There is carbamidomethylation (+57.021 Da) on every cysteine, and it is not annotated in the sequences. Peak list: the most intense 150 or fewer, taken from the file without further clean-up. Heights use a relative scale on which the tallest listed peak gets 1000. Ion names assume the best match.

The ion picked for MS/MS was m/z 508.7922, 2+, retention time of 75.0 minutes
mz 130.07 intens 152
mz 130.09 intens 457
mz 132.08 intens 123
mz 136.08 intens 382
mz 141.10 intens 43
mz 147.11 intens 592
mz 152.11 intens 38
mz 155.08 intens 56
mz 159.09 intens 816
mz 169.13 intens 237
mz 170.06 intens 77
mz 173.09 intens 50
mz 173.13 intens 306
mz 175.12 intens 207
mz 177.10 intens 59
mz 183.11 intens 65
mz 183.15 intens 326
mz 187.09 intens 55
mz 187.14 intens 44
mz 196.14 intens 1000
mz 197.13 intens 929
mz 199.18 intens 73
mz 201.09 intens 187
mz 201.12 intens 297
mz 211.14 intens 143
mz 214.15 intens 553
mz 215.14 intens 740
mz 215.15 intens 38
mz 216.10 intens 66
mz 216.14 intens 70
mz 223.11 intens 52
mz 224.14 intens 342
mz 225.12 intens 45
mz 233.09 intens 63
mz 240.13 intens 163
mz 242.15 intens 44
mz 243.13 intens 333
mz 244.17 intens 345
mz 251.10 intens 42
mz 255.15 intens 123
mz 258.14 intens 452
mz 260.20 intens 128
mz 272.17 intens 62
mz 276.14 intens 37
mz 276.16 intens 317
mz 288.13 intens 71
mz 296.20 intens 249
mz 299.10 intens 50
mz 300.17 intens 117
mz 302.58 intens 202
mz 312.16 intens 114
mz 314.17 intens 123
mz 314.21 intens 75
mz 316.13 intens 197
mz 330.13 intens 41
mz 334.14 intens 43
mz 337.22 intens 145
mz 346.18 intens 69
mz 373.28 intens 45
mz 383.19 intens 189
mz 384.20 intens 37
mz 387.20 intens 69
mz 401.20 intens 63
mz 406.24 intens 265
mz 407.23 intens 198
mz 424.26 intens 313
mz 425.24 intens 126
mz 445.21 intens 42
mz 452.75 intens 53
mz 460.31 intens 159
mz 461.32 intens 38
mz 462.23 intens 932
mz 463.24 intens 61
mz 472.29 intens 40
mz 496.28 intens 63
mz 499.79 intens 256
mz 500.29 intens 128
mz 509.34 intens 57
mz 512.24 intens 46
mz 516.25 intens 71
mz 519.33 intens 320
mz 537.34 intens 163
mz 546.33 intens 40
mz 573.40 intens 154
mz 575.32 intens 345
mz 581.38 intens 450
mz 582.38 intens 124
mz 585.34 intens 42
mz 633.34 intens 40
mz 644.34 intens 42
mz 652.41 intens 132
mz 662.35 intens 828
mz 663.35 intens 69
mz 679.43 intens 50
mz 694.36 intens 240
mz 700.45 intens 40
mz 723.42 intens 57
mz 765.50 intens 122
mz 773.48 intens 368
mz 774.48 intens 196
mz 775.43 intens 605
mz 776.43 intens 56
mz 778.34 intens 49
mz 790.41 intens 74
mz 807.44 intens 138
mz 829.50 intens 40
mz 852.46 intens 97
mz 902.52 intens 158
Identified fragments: 147.11 (y1 +K); 276.16 (y2 +E); 462.23 (y3 +W); 575.32 (y4 +I); 662.35 (y5 +S); 775.43 (y6 +L); 242.15 (b2 +QI); 130.09 (y1-NH3); 258.14 (y2-H2O); 445.21 (y3-NH3); 644.34 (y5-H2O); 224.14 (b2-H2O); 225.12 (b2-NH3); 337.22 (b3-H2O); 424.26 (b4-H2O); 425.24 (b4-NH3); 537.34 (b5-H2O); 723.42 (b6-H2O); 852.46 (b7-H2O); 214.15 (a2); 499.79 (prec-H2O²⁺); 296.20 (int ILS-H2O); 314.21 (int ILS); 387.20 (int SIW); 500.29 (int LSIW); 516.25 (int SIWE); 159.09 (imm(W)); 463.24 (y3 M+1); 663.35 (y5 M+1); 776.43 (y6 M+1)
Best hit: QILSIWEK, probability 0.99
Mods: none | Formula: C48H77N11O13 | Explained intensity: 41% | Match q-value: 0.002 | Species: Cajanus cajan | Order taken from the database: Q1-I2

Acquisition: Sample organism: Cajanus cajan. The proteins underwent trypsin digestion. Acquisition instrument: Q Exactive HF.